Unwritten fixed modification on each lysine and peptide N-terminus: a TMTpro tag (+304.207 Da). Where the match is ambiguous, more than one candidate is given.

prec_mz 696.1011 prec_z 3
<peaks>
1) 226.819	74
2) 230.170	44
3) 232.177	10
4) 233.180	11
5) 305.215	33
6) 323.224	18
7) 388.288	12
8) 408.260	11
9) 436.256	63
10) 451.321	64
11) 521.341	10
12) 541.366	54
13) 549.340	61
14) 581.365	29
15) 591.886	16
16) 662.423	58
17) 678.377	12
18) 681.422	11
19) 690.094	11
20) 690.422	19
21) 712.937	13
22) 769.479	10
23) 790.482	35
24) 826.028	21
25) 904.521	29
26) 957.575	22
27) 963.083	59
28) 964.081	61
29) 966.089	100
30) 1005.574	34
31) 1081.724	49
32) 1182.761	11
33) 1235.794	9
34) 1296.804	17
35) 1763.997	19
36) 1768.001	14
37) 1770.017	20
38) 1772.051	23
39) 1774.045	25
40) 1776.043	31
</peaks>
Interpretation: MLLQNTPTKK
Posterior probability: 99%
Modified residues: only the fixed ones | Chemical formula: C75[13C]21H167N17[15N]6O24S | Theoretical neutral mass: 2085.2802 Da | Organism: Bdellovibrio bacteriovorus | Precursor neutral mass: 2085.281 Da | Stretches of unproven order: P7-K9
Assignments:
cleaved tag 305.22
a1 408.26
b1 436.26
y1 451.32
a2 521.34
y4^2 541.37
b2 549.34
y5^2 591.89
b3 662.42
prec-H2O^3 690.09
prec-NH3^3 690.42
y7^2 712.94
y8^2 769.48
b4 790.48
y9^2 826.03
b5 904.52
b6 1005.57
y4 1081.72
y5 1182.76
y6 1296.80

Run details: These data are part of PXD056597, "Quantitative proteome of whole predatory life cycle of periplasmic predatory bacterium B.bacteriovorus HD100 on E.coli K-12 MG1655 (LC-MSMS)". Organism of origin: Bdellovibrio bacteriovorus HD100. Conditions of this sample: strain: HD100 and K-12 MG1655; material: cell pellet; genotype: wild type; medium: Ca/HEPES buffer. Proteins were digested with trypsin. Instrument used: Orbitrap Fusion Lumos.